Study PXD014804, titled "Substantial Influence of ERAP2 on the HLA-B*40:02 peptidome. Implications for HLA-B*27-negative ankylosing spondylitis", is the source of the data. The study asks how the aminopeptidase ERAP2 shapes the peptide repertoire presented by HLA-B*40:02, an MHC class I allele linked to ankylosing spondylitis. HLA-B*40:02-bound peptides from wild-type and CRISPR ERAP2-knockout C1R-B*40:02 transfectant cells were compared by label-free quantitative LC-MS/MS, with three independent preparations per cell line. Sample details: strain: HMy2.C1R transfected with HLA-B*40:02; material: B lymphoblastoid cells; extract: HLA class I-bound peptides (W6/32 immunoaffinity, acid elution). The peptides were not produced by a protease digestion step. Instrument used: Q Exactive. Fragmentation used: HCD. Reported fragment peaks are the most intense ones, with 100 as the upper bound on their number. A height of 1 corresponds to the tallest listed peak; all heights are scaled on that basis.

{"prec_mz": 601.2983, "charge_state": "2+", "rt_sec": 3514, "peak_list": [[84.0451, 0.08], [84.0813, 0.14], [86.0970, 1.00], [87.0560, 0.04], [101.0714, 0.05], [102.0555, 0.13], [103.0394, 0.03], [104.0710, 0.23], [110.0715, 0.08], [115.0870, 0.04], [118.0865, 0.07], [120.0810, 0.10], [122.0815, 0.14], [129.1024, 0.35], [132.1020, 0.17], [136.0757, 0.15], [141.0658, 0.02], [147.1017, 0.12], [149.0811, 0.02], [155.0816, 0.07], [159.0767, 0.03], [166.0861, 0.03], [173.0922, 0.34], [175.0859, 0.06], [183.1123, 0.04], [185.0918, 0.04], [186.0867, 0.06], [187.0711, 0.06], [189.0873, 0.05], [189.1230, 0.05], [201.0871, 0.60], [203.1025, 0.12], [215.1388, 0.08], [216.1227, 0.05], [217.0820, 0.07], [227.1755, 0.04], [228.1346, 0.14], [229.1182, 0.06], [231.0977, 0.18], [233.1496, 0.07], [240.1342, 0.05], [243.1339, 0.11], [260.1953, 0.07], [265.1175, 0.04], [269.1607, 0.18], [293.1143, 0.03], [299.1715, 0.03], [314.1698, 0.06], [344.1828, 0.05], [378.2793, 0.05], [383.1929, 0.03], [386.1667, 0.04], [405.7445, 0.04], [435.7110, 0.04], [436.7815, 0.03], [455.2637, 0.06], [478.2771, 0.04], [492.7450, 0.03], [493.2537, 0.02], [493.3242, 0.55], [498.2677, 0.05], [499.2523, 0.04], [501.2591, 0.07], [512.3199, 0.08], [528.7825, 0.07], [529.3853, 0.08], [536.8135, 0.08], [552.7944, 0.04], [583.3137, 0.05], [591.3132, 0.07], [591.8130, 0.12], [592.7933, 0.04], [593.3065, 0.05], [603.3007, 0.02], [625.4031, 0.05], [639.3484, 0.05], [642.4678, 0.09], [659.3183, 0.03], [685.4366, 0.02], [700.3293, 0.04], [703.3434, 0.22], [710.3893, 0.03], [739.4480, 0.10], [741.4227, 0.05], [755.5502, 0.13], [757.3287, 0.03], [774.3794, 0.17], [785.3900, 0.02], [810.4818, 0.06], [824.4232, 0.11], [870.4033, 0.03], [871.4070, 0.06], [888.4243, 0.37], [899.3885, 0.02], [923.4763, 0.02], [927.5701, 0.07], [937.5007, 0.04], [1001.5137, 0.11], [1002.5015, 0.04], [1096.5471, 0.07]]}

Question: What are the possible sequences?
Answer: {"AEINATM(ox)SVHL": 0.99}

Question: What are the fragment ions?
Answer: immonium E-H2O = 84.0451 | immonium L/I = 86.0970 | immonium N = 87.0560 | immonium E = 102.0555 | immonium H = 110.0715 | y1 = 132.1020 | a2 = 173.0922 | b2 = 201.0871 | y2 = 269.1607 | int INA = 299.1715 | b3 = 314.1698 | y8-H2O^2 = 435.7110 | y4 = 455.2637 | y9-NH3^2 = 492.7450 | b5 = 499.2523 | y9^2 = 501.2591 | y6-CH4SO = 639.3484 | y6 = 703.3434 | y7 = 774.3794 | y8-CH4SO = 824.4232 | y8-H2O = 870.4033 | y8-NH3 = 871.4070 | y8 = 888.4243 | y9 = 1001.5137

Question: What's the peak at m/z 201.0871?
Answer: The peak at m/z 201.0871 is the ion b2, which here means the first 2 residues (AE), charge 1+.

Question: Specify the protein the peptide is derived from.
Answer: Septin-11 (SEPTIN11, Q9NVA2), residues 222 to 232.